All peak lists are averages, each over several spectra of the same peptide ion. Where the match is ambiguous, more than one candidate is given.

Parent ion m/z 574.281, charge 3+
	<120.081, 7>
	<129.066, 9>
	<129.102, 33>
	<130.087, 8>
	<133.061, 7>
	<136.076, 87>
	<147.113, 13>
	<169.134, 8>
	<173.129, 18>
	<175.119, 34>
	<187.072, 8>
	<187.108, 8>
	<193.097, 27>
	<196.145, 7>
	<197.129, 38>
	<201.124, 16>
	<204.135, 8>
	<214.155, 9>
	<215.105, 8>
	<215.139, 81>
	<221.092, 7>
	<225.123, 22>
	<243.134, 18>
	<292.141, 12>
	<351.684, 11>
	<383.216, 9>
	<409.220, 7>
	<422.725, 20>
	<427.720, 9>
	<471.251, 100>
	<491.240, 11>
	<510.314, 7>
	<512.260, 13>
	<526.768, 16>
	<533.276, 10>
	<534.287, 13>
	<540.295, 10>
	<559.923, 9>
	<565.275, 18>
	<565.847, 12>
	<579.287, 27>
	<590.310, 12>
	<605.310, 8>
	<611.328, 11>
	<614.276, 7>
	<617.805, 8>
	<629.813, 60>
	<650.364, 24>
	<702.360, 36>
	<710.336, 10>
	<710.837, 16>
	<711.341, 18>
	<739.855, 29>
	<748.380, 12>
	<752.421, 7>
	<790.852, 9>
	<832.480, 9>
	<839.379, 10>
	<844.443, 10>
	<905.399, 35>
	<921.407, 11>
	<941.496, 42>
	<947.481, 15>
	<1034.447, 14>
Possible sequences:
  ELGYTSEPH(+57.02)AAVAYR 0.99
Molecular formula: C76H113N21O25
Share of listed intensity explained: 54%
Backbone bonds with an ion: 9 of 14
Taxon: Escherichia coli
Order not fixed by the main ion series: E1-L2, S6-E7, A10-V12, A13-Y14
Peak identities:
- y8++, 471.251
- imm. Y, 136.076
- a2, 215.139
- y11++, 629.813
- y8, 941.496
- y1, 175.119
- y13++, 739.855
- y10++, 579.287
- internal-GY-CO, 193.097
- y6, 650.364
- b2-H2O, 225.123
- y7++, 422.725
- y12++, 711.341
- b2, 243.134
- y9-H2O++, 526.768
- internal-PH(+57.02), 292.141
- y7, 844.443
- internal-PH(+57.02)AAV, 533.276
- internal-GY, 221.092
- y3, 409.220

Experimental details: The sample material stems from Escherichia coli. Fragmentation by HCD.